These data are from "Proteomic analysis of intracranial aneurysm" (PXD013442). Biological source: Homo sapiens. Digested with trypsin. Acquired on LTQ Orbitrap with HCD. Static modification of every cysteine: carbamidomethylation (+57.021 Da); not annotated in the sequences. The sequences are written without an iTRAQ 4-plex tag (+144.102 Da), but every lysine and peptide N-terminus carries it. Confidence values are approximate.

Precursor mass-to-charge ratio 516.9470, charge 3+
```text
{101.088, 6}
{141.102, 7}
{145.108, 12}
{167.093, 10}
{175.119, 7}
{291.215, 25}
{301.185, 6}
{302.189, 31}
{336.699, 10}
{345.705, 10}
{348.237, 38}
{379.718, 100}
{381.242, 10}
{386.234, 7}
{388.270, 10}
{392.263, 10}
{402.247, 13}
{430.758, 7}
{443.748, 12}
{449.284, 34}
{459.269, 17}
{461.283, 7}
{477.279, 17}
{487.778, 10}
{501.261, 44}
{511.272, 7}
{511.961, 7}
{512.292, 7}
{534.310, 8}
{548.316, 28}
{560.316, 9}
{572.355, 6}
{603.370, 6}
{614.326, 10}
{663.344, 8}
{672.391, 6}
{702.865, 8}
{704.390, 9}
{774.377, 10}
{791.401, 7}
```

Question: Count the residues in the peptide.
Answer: It contains 10 residues.

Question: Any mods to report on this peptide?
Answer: The answer is no.

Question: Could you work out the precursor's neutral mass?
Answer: Evaluating 3 × (m/z − 1.00728) gives 1547.819 Da.

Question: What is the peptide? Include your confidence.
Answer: EKPDQDAEGK
ID confidence: almost certain, 99%

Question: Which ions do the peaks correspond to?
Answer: {"145.108": "cleaved tag", "291.215": "y1+", "348.237": "y2+", "379.718": "b4++", "443.748": "b5++", "459.269": "y3-H2O+", "477.279": "y3+", "501.261": "b6++", "511.272": "p-NH3+++", "548.316": "y4+", "663.344": "y5+", "774.377": "y6-NH3+", "791.401": "y6+"}

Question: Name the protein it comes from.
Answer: Brain acid soluble protein 1 (BASP1, P80723), residues 56 to 65.